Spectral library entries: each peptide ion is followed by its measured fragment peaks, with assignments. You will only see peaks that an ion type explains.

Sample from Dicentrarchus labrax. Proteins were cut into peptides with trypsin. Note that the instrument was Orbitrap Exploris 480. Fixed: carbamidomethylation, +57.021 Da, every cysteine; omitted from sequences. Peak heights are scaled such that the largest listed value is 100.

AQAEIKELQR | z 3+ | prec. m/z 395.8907
172.1085 10 a2
173.0922 32 int(AE-CO)
175.1189 28 y1
183.0761 49 b2-NH3
200.1028 48 b2
201.0863 44 int(AE)
242.1856 16 int(IK)
303.1772 16 y2
337.2036 36 y5 2+
393.7446 54 y6 2+
416.2644 34 y3
449.2618 30 y7-H2O 2+
458.2669 12 y7 2+
493.7843 79 y8 2+
545.3039 97 y4
548.8112 23 y9-H2O 2+
549.3021 100 y9-NH3 2+
557.8154 10 y9 2+
673.4007 91 y5
786.4849 33 y6
P(correct): 99%